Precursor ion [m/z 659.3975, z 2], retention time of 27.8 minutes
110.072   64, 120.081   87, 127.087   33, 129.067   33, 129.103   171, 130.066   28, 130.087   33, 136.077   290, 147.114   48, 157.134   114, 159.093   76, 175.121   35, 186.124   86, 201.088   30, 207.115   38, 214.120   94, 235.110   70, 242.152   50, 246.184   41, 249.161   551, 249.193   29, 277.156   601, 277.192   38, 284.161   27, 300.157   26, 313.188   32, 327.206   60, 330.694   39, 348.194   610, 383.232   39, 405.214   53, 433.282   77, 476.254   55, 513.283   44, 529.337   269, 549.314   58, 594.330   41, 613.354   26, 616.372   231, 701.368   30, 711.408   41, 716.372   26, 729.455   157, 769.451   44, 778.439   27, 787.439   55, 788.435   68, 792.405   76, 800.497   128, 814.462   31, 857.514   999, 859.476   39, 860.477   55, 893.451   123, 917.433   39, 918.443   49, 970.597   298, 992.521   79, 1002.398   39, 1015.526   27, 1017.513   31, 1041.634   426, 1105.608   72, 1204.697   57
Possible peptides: {"IYAIGALSPSVVK": "confident, 99%"}
Formula: C62H104N14O17
Calculated mass: 1316.7704 Da
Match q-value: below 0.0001
Source protein: Cell wall-binding protein (DEACI_0395, A0A8S0W1R5)
Protein positions: 128-140
Residues the ladder does not order: P9-V11
Peak labels:
857.514 y9
348.194 b3
277.156 b2
249.161 a2
1041.634 y11
970.597 y10
136.077 Y immonium
529.337 y5
616.372 y6
129.103 y1-H2O
729.455 y7
800.497 y8
235.110 internal YA
1204.697 y12
405.214 internal YAIG
242.152 internal AIG
147.114 y1
246.184 y2
383.232 internal PSVV
207.115 internal YA-CO
129.067 internal GA
130.087 y1-NH3
313.188 internal AIGA
284.161 internal PSV

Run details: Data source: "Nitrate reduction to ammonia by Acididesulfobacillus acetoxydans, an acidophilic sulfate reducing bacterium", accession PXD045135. Sample organism: Acididesulfobacillus acetoxydans. Recorded for this sample: strain: DSM 29876; material: cells; medium: anoxic basal medium with glycerol and yeast extract; time: mid-exponential phase; treatment: nitrate as electron acceptor (20 mM nitrate). For digestion, trypsin was used. The mass spectrometer used was Orbitrap Exploris 480, with HCD as the fragmentation method.